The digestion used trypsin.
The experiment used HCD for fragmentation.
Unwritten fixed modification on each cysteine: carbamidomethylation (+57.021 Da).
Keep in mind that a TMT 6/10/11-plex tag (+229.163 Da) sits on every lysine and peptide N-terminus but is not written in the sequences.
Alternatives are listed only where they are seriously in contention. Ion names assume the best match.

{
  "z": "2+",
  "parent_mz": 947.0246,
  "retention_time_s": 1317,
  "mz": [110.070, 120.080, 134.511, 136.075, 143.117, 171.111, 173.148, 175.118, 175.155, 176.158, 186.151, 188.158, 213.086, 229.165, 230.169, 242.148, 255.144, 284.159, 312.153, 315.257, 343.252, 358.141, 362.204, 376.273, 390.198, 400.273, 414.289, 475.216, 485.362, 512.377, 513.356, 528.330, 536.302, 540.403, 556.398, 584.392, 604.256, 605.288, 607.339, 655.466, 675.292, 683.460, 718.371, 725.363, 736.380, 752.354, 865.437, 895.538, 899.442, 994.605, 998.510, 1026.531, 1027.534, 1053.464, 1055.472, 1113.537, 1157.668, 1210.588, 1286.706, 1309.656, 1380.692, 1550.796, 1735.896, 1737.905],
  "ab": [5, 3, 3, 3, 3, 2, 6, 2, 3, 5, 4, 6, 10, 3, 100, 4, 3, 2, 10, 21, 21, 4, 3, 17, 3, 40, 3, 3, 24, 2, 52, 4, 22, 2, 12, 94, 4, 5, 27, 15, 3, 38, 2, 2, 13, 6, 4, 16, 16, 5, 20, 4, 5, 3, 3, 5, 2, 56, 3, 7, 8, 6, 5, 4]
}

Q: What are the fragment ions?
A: 376.273 y1 +K; 536.302 y2 +C; 607.339 y3 +A; 736.380 y4 +E; 899.442 y5 +Y; 998.510 y6 +V; 1113.537 y7 +D; 1210.588 y8 +P; 1309.656 y9 +V; 1380.692 y10 +A; 1550.796 y12 +GI; 343.252 b1 +I; 400.273 b2 +G; 513.356 b3 +I; 584.392 b4 +A; 683.460 b5 +V; 895.538 b7 +PD; 994.605 b8 +V; 1157.668 b9 +Y; 1286.706 b10 +E; 718.371 y4-H2O; 315.257 a1; 485.362 a3; 556.398 a4; 655.466 a5; 143.117 internal-GI-CO; 171.111 internal-GI; 213.086 internal-PD; 242.148 internal-GIA; 312.153 internal-VPD; 475.216 internal-PDVY; 604.256 internal-PDVYE; 675.292 internal-PDVYEA; 136.075 imm. Y; 230.169 tag ion

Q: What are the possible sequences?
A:
1. IGIAVPDVYEACK (prob. 0.99)